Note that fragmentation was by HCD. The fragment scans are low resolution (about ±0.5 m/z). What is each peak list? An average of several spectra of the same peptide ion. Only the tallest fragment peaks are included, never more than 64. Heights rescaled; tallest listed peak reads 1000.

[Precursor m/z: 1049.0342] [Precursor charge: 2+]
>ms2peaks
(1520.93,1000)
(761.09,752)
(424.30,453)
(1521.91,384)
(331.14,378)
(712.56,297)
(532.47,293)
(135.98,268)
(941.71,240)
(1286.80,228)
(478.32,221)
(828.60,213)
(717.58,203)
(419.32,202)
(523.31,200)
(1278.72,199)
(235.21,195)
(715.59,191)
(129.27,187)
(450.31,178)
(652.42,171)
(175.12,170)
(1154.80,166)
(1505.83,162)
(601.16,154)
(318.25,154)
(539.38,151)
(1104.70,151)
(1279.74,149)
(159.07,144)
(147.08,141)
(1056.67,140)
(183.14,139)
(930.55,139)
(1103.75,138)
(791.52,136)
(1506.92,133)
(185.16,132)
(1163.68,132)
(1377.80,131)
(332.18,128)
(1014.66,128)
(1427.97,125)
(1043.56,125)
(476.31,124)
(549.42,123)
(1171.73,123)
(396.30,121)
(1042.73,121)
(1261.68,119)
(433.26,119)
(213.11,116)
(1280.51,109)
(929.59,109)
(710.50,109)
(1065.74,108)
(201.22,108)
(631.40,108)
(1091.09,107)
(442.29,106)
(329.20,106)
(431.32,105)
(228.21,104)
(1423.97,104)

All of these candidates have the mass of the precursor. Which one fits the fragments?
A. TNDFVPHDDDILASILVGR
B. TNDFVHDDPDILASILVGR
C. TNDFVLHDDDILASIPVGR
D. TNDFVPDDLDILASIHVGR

TNDFVPHDDDILASILVGR (A). Per candidate, the matched b and y ions number 13 for A, 9 for B, 6 for C and 8 for D.

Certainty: very high
Annotated peaks:
175.12: y1
331.14: b3
450.31: a4
478.32: b4
539.38: y5-18
549.42: a5
712.56: y13(2+)
715.59: y7
761.09: y14(2+)
828.60: y8
941.71: y9
1056.67: y10
1171.73: y11
1286.80: y12
1423.97: y13
1520.93: y14
1521.91: y14+i